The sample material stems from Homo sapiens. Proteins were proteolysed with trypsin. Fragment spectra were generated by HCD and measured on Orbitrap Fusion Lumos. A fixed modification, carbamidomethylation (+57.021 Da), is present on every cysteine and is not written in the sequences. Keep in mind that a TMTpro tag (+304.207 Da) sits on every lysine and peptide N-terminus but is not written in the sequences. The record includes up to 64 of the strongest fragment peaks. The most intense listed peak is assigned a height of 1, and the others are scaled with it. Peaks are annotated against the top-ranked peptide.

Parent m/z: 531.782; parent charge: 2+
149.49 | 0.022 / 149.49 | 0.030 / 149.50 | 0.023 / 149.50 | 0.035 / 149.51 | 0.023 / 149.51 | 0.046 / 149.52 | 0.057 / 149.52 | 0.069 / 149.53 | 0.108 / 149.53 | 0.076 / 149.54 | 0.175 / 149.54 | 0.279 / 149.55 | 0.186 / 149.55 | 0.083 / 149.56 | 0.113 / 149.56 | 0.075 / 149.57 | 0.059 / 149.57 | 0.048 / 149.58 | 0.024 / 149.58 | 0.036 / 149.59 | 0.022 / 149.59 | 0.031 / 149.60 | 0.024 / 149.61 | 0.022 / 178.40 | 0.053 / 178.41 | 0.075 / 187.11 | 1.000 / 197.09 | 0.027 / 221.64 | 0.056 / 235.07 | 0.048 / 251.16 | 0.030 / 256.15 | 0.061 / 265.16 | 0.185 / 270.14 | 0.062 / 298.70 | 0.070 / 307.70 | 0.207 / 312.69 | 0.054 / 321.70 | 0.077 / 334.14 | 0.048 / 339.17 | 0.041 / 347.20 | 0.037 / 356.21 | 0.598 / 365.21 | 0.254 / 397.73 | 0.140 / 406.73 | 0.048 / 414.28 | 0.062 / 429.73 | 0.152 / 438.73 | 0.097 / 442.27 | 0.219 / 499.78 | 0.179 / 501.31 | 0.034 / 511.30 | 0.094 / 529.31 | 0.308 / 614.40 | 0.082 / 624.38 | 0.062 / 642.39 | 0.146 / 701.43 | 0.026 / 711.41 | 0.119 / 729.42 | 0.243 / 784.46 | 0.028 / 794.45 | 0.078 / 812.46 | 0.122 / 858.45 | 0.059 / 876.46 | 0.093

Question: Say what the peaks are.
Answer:
187.11,y2 +PA
334.14,y3 +M[+15.9949]
442.27,b1 +H
529.31,b2 +S
642.39,b3 +I
729.42,b4 +S
365.21,b4++
876.46,b5 +M[+15.9949]
438.73,b5++
270.14,y3-CH4SO
511.30,b2-H2O
624.38,b3-H2O
711.41,b4-H2O
356.21,b4-H2O++
812.46,b5-CH4SO
858.45,b5-H2O
429.73,b5-H2O++
414.28,a1
501.31,a2
614.40,a3
701.43,a4
499.78,precursor-CH4SO++
235.07,int(SM[+15.9949])

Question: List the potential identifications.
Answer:
1. HSISM[+15.9949]PA: confident, 98%

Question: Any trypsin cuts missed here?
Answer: It has none.

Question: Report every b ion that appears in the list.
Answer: b1, b2, b3, b4 and b5.

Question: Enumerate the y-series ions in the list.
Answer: y2 and y3.

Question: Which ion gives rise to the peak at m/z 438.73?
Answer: m/z 438.73 is b5++: the first 5 residues (HSISM), charge 2+.